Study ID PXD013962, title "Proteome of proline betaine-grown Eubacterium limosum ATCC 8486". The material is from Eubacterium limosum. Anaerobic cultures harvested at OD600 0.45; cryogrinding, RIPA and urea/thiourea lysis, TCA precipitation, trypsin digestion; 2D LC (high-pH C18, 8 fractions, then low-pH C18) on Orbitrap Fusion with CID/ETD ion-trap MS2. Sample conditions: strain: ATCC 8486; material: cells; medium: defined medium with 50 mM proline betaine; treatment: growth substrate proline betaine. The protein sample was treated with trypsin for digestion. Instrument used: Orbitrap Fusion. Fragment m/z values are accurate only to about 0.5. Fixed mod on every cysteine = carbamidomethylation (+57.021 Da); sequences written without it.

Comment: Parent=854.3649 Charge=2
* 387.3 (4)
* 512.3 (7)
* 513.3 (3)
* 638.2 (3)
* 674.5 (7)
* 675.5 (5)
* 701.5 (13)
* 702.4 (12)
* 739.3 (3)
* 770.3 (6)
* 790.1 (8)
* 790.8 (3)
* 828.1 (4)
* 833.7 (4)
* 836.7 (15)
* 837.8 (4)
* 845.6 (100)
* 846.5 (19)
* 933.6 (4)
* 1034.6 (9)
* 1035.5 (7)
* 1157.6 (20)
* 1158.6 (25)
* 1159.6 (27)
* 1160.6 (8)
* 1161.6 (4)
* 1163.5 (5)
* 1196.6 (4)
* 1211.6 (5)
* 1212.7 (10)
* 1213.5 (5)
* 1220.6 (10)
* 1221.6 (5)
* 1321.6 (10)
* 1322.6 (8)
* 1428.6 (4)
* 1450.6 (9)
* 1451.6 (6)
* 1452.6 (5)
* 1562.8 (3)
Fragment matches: 512.3 y4+ | 770.3 y6+ +EE | 933.6 y7+ +Y | 1034.6 y8+ +T | 1163.5 y9+ +E | 1220.6 y10+ +G | 1321.6 y11+ +T | 1450.6 y12+ +E | 790.1 y13++ +K | 387.3 b3+ +EKE | 674.5 b6+ +TGE | 1196.6 b10+ | 1428.6 b12-H2O+ | 845.6 p-H2O++ | 1035.5 y8+ isotope | 1221.6 y10+ isotope | 1322.6 y11+ isotope | 1451.6 y12+ isotope
Putative IDs:
* EKETGETYEESYDK: 99%
PTMs: none
Molecular formula: C72H106N16O32
Theoretical neutral mass: 1706.7159 Da
Error: -0.4 ppm
Bond coverage: 9 of 13
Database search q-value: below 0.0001
Measured neutral mass: 1706.715 Da